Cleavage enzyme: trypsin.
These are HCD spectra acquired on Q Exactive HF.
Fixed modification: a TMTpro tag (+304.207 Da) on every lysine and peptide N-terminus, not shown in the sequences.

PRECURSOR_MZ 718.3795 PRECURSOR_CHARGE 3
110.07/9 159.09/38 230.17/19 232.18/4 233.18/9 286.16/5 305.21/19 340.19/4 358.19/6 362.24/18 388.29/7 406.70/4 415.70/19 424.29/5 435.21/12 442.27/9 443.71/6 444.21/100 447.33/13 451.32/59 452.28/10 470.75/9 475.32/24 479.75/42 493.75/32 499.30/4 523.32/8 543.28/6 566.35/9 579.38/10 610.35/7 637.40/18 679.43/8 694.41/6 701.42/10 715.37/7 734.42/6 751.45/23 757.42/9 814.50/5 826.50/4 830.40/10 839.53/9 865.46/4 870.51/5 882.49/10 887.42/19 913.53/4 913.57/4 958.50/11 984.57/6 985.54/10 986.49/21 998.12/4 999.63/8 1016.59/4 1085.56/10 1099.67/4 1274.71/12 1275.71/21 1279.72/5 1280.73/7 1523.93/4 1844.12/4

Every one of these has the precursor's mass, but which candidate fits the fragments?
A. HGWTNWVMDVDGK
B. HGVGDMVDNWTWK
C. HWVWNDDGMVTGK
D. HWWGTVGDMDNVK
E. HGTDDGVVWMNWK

Candidate E. Matched b and y ions stand at 3 for A, 4 for B, 2 for C, 2 for D and 16 for E.

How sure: 0.99
Interpreted peaks:
| m/z | ion |
|---|---|
| 110.07 | Imm-H |
| 159.09 | Imm-W |
| 286.16 | internal VW |
| 305.21 | cleaved tag |
| 358.19 | b4++ |
| 406.70 | b5-H2O++ |
| 415.70 | b5++ |
| 435.21 | b6-H2O++ |
| 442.27 | b1 |
| 444.21 | b6++ |
| 451.32 | y1 |
| 493.75 | b7++ |
| 499.30 | b2 |
| 543.28 | b8++ |
| 637.40 | y2 |
| 715.37 | b4 |
| 734.42 | y3-NH3 |
| 751.45 | y3 |
| 830.40 | b5 |
| 865.46 | y4-NH3 |
| 882.49 | y4 |
| 887.42 | b6 |
| 958.50 | a7 |
| 986.49 | b7 |
| 1085.56 | b8 |